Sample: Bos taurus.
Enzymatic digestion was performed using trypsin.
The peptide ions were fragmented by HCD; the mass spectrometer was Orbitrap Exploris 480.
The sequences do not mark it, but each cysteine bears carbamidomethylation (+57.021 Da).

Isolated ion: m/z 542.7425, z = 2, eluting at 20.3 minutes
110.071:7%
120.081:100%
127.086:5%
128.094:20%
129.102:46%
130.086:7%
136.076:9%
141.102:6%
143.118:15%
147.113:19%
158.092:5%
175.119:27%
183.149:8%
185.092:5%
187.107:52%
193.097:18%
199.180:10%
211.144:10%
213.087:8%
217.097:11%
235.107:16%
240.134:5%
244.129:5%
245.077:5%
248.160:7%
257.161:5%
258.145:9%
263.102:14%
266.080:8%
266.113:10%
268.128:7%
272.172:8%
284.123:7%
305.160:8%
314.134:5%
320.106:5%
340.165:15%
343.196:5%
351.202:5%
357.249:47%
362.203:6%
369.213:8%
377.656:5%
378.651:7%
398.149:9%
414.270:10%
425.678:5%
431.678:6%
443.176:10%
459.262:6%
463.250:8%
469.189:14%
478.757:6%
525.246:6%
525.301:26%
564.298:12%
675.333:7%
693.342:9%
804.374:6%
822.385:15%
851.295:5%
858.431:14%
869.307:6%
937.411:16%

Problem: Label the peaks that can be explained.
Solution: 147.113 y1 +K, 248.160 y2 +T, 362.203 y3 +N, 463.250 y4 +T, 564.298 y5 +T, 693.342 y6 +E, 822.385 y7 +E, 937.411 y8 +D, 263.102 b2 +FD, 129.102 y1-H2O, 130.086 y1-NH3, 675.333 y6-H2O, 804.374 y7-H2O, 235.107 a2, 120.081 immonium F

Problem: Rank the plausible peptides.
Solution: FDEETTNTK (0.99)

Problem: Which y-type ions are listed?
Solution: y1, y2, y3, y4, y5, y6, y7 and y8.